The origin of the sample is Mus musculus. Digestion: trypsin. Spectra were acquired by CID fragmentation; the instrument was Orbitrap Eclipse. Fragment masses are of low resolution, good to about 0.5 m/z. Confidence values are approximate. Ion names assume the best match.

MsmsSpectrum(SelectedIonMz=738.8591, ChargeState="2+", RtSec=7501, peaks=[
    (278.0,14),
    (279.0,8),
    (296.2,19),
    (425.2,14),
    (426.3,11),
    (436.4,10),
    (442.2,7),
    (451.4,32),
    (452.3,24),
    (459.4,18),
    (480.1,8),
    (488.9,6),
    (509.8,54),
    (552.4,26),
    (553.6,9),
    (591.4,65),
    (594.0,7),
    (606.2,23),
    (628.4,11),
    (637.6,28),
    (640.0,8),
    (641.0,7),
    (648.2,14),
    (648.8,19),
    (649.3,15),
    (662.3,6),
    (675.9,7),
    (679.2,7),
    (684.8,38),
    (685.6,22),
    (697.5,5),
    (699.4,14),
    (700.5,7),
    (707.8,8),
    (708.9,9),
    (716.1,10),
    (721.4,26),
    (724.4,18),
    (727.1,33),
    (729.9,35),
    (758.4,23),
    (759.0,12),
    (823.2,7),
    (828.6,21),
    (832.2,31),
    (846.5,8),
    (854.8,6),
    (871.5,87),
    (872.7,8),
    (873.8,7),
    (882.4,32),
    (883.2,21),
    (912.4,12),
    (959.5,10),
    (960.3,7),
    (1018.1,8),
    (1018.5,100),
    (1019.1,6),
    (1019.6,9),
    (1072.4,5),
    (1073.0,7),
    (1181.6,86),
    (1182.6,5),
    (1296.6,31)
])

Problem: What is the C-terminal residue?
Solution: Y, tyrosine.

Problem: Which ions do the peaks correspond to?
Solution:
296.2  y2 +NY
459.4  y3 +Y
606.2  y4 +F
724.4  b4
871.5  b5 +F
1018.5  b6 +F
1181.6  b7 +Y
278.0  y2-H2O
442.2  y3-NH3
729.9  parent-H2O++
872.7  b5 isotope
1182.6  b7 isotope

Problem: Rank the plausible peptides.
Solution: {"(tmtpro)-FTGNFFYNY": "99%"}

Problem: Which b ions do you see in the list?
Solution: b4, b5, b6 and b7.

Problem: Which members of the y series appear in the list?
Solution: y2, y3 and y4.

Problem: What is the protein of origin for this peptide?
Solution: 7-dehydrocholesterol reductase (Dhcr7, O88455), residues 207 to 215.